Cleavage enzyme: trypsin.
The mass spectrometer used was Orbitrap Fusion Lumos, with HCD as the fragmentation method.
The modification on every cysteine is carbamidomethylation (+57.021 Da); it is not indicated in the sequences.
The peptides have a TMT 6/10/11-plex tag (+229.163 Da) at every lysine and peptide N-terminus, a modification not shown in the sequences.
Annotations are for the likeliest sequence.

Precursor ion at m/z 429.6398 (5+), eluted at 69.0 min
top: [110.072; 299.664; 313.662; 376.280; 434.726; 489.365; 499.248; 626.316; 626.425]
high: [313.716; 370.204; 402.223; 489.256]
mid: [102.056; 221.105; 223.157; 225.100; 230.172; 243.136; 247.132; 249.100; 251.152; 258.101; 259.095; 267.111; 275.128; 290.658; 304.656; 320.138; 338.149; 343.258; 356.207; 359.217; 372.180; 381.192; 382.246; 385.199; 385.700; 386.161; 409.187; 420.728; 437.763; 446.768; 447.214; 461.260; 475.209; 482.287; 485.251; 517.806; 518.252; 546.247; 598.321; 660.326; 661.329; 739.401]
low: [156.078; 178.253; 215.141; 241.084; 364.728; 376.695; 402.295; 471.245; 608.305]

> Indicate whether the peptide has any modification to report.
Negative.

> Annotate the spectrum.
imm E (102.056), imm H (110.072), internal LE-CO (215.141), internal HL-CO (223.157), internal SH (225.100), cleaved tag (230.172), internal EE-H2O (241.084), internal LE (243.136), internal HH-CO (247.132), internal EH-H2O (249.100), internal HL (251.152), internal EE (259.095), internal EH (267.111), internal HH (275.128), b_4-H2O^2 (304.656), b_4^2 (313.662), y_3^2 (313.716), internal AEH-H2O (320.138), internal AEH (338.149), b_5^2 (370.204), internal LEE (372.180), y_1 (376.280), y_4^2 (382.246), b_2 (402.223), internal AAEH (409.187), b_6^2 (434.726), y_5-H2O^2 (437.763), y_5^2 (446.768), a_3 (461.260), b_3-H2O (471.245), internal AEHH (475.209), y_6^2 (482.287), b_3 (489.256), y_2 (489.365), b_7^2 (499.248), y_7^2 (517.806), a_4 (598.321), b_4-H2O (608.305), b_4 (626.316), y_3 (626.425), b_5 (739.401)

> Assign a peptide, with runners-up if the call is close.
GDSHLEEIAAEHHLK
Estimated confidence: very strong, 99%

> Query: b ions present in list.
b2, b3, b4, b5, b6 and b7.

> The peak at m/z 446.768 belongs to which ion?
Peak at m/z 446.768, assigned y_5^2: the last 5 residues (EHHLK), charge 2+.

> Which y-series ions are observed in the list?
y1, y2, y3, y4, y5, y6 and y7.